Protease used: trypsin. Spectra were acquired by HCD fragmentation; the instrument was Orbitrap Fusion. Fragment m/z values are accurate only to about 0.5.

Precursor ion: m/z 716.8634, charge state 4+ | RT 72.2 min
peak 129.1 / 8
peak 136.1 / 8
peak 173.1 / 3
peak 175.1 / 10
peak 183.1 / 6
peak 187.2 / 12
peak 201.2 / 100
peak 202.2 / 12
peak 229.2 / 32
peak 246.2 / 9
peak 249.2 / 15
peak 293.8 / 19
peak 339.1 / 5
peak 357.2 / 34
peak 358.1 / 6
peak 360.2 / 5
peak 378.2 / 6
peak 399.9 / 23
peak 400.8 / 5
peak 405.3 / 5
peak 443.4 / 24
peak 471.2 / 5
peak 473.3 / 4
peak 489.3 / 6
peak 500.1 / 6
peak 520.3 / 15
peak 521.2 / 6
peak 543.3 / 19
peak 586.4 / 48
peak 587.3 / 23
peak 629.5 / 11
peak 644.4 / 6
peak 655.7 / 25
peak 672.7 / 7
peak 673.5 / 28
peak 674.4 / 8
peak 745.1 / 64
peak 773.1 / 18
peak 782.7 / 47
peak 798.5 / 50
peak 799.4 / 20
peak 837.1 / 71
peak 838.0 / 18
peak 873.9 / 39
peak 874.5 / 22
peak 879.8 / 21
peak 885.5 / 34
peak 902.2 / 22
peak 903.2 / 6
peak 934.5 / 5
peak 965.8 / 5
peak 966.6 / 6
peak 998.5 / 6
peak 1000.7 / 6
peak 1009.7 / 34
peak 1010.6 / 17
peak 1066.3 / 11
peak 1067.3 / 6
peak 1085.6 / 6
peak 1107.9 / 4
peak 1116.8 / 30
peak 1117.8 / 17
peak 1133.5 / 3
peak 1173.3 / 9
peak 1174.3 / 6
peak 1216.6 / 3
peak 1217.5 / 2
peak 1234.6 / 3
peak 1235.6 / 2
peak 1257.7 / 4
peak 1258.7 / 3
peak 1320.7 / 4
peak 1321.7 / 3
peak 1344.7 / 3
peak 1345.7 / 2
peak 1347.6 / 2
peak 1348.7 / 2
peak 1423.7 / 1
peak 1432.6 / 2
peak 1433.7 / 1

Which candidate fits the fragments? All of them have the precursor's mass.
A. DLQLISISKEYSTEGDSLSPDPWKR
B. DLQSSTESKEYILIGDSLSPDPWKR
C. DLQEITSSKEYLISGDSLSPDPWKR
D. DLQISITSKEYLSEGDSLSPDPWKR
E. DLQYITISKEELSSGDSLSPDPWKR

Which one? E, DLQYITISKEELSSGDSLSPDPWKR. Matching b and y ions: 21 for A, 24 for B, 24 for C, 21 for D and 36 for E.

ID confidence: 99%
Peak assignments: 136.1 imm Y; 175.1 y1; 201.2 a2; 229.2 b2; 293.8 y4^2; 339.1 b3-H2O; 357.2 b3; 358.1 b3 M+1; 399.9 y6^2; 443.4 y7^2; 489.3 y3; 520.3 b4; 521.2 b4 M+1; 543.3 y9^2; 586.4 y4; 587.3 y4 M+1; 629.5 y11^2; 745.1 y20^3; 773.1 y14^2; 782.7 y21^3; 798.5 y6; 799.4 y6 M+1; 837.1 y22^3; 879.8 y23^3; 885.5 y7; 902.2 y16^2; 934.5 b8; 998.5 y8; 1000.7 y18-H2O^2; 1009.7 y18^2; 1066.3 y19^2; 1085.6 y9; 1116.8 y20^2; 1173.3 y21^2; 1257.7 y11; 1258.7 y11 M+1; 1320.7 b11; 1321.7 b11 M+1; 1344.7 y12; 1345.7 y12 M+1